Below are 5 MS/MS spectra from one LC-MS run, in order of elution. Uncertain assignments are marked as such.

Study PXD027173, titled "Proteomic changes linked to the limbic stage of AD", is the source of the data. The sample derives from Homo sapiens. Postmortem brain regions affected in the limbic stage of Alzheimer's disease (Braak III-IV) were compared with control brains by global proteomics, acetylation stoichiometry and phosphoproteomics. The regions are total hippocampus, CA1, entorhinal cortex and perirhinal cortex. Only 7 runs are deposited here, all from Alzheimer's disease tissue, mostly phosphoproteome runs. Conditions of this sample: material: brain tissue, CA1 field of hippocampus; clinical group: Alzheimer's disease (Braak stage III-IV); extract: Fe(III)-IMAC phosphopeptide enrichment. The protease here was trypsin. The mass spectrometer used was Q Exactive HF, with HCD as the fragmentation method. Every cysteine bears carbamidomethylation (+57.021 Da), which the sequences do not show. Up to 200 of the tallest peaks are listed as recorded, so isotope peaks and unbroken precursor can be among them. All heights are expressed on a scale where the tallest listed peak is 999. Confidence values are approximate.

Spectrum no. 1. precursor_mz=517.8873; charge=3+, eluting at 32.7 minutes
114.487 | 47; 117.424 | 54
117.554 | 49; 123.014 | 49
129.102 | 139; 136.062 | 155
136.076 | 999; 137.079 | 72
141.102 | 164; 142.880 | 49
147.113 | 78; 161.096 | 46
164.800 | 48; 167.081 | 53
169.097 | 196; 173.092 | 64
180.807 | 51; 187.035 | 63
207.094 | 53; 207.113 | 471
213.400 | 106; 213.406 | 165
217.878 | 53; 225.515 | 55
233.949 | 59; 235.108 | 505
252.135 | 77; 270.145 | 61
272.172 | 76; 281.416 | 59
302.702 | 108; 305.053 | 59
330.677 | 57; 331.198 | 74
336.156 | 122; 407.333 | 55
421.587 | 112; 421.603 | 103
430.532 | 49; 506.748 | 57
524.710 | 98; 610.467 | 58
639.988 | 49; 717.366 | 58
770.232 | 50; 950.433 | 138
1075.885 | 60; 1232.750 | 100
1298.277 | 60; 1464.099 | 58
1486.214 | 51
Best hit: YATPAPSAKS[+79.9663]S[+79.9663]PSK (prob. 50%) / YATPAPS[+79.9663]AKSS[+79.9663]PSK (prob. 25%) / YATPAPS[+79.9663]AKS[+79.9663]SPSK (prob. 10%)
These differ only in where the modification sits.
Source protein: Dihydropyrimidinase-related protein 1 (CRMP1, Q14194) | Location: 512-525 | Taxon: Homo sapiens
Peak labels (first sequence): 129.102 (y1-H2O), 136.076 (Imm-Y), 137.079 (Imm-Y iso1), 141.102 (int. PA-CO), 147.113 (y1), 169.097 (int. PA), 173.092 (int. AT), 207.113 (a2), 235.108 (b2), 252.135 (int. ATP-H2O), 270.145 (int. ATP), 331.198 (y3), 336.156 (b3), 524.710 (y9(2+)), 950.433 (y9-H3PO4)

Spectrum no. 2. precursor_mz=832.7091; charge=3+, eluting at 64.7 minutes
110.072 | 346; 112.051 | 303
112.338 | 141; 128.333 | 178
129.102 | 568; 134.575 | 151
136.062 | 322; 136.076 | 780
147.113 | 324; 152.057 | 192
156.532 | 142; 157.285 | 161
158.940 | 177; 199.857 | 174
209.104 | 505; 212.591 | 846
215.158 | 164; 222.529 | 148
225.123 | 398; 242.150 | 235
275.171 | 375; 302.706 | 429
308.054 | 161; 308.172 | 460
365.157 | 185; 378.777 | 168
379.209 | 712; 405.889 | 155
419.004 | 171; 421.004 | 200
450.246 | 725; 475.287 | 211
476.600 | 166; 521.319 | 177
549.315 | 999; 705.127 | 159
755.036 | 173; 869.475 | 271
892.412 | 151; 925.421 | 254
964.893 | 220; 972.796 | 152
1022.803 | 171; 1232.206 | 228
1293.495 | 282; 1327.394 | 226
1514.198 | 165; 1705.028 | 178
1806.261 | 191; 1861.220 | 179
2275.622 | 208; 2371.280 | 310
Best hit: LQHAVPADDGTTRS[+79.9663]PS[+79.9663]IDSIQK (prob. 60%) / LQHAVPADDGTT[+79.9663]RS[+79.9663]PSIDSIQK (prob. 5%) / LQHAVPADDGTT[+79.9663]RSPS[+79.9663]IDSIQK (prob. 5%) / LQHAVPADDGT[+79.9663]TRS[+79.9663]PSIDSIQK (prob. 5%)
These differ only in where the modification sits.
Peak labels (first sequence): 110.072 (Imm-H), 129.102 (y1-H2O), 147.113 (y1), 225.123 (b2-NH3), 242.150 (b2), 275.171 (y2), 308.172 (int. HAV), 379.209 (b3), 450.246 (b4), 475.287 (y4), 521.319 (a5), 549.315 (b5), 869.475 (y8-H3PO4), 925.421 (y17-H3PO4(2+))

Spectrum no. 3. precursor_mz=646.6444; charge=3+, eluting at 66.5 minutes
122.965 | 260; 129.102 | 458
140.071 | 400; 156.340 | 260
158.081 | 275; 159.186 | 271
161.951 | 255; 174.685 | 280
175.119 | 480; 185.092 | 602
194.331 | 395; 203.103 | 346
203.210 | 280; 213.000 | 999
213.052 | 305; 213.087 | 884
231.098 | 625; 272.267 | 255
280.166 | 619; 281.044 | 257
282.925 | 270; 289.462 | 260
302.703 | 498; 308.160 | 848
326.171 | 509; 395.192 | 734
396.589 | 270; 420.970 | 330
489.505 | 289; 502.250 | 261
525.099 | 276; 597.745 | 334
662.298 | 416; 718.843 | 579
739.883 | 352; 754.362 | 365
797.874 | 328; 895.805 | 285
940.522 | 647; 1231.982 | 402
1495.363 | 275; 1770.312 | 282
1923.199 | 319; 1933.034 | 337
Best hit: ETISAIDTS[+79.9663]PKENTPVR (prob. 75%) / ETISAIDT[+79.9663]SPKENTPVR (prob. 10%)
These differ only in where the modification sits.
Source protein: Protein shisa-6 (SHISA6, Q6ZSJ9) | Location: 233-249 | Taxon: Homo sapiens
Peak labels (first sequence): 175.119 (y1), 203.103 (a2), 213.087 (b2-H2O), 231.098 (b2), 326.171 (b3-H2O), 502.250 (b5), 662.298 (y11(2+)), 718.843 (y12(2+)), 754.362 (y13(2+)), 797.874 (y14(2+)), 940.522 (y8)

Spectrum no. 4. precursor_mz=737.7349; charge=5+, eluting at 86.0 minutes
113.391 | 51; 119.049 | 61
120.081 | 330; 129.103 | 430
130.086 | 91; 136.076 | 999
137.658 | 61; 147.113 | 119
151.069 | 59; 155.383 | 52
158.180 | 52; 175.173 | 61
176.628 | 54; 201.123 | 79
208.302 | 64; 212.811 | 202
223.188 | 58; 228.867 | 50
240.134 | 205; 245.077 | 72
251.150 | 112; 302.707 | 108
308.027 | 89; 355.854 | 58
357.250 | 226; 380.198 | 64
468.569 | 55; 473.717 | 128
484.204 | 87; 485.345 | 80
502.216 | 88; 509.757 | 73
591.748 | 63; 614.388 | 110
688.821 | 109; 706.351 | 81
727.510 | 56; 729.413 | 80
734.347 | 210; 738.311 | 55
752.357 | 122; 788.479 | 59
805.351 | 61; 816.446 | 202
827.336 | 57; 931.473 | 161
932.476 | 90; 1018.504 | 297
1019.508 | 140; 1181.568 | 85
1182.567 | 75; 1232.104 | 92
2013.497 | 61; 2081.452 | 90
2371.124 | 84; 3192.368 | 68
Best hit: EKEDLHPDPEIQS[+79.9663]VKDETFGEYSDSDEKPLK (prob. 60%) / EKEDLHPDPEIQSVKDET[+79.9663]FGEYSDSDEKPLK (prob. 30%)
These differ only in where the modification sits.
Source protein: Neural cell adhesion molecule L1-like protein (CHL1, O00533) | Location: 1115-1145 | Taxon: Homo sapiens
Peak labels (first sequence): 120.081 (Imm-F), 129.103 (y1-H2O), 130.086 (y1-NH3), 136.076 (Imm-Y), 147.113 (y1), 240.134 (b2-H2O), 245.077 (int. ED), 251.150 (int. LH), 357.250 (y3), 473.717 (b8-H2O(2+)), 484.204 (b4-H2O), 485.345 (y4), 502.216 (b4), 509.757 (y9(2+)), 614.388 (y5), 729.413 (y6), 734.347 (b6-H2O), 752.357 (b6), 816.446 (y7), 931.473 (y8), 932.476 (y8 iso1), 1018.504 (y9), 1019.508 (y9 iso1), 1181.568 (y10), 1182.567 (y10 iso1)

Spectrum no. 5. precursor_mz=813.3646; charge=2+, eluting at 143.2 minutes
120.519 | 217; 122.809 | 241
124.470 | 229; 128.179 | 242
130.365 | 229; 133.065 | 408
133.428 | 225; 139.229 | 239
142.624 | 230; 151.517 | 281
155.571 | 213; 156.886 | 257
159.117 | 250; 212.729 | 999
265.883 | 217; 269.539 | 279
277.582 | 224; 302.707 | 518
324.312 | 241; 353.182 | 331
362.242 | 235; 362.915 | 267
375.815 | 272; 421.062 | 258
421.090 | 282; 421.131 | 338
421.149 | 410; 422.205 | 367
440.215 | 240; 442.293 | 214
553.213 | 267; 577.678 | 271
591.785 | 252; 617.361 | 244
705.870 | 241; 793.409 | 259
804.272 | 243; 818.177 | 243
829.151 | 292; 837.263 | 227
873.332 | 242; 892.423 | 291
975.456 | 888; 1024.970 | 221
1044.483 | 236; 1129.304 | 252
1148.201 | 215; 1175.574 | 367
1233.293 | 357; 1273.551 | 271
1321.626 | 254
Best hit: [-17.0265]-QLQSLT[+79.9663]CDLESLR (prob. 90%)
Mods: cyclisation to pyroglutamate on the N-terminus and phosphorylation on T6 | Theoretical neutral mass: 1624.7168 Da | Source protein: Glial fibrillary acidic protein (GFAP, P14136) | Location: 288-300 | Taxon: Homo sapiens
Peak labels: 353.182 (b3), 422.205 (b4-H2O), 440.215 (b4), 617.361 (y5), 892.423 (y7), 975.456 (y8-H3PO4), 1175.574 (y10-H3PO4), 1273.551 (y10)